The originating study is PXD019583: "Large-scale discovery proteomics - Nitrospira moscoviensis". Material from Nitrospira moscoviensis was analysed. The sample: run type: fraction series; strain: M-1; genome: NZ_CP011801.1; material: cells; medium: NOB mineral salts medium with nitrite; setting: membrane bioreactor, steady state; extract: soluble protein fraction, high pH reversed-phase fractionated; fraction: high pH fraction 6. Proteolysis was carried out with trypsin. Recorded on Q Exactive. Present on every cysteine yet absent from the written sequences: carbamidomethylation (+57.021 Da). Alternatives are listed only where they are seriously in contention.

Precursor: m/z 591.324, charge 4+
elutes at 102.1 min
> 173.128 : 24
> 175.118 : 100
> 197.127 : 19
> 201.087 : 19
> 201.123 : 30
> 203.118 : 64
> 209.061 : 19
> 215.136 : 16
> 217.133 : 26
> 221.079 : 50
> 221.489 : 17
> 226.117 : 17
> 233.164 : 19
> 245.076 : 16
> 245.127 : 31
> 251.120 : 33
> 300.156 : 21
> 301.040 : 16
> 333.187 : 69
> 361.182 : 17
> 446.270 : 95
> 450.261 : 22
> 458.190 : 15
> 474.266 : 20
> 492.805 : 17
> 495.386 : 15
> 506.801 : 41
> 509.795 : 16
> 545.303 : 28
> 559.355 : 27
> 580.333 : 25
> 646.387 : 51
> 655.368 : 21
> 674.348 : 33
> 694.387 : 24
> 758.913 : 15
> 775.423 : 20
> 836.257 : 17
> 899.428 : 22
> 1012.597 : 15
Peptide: RKEGALPFIFIDEAESILGTR
Match confidence: 99%
Close rivals: -
Formula: C107H172N28O32
Share of listed intensity explained: 56%
Bonds covered: 11 of 20
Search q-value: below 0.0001
Organism: Nitrospira moscoviensis
Measured neutral mass: 2361.267 Da
Annotated peaks: int. SI-CO 173.13 | y1 175.12 | int. EA 201.09 | int. SI 201.12 | int. PF-CO 217.13 | int. DE 245.08 | int. PF 245.13 | y3 333.19 | y4 446.27 | b8(2+) 450.26 | b9(2+) 506.80 | y5 559.36 | b10(2+) 580.33 | y6 646.39 | b12(2+) 694.39 | b13(2+) 758.91 | y7 775.42 | b9 1012.60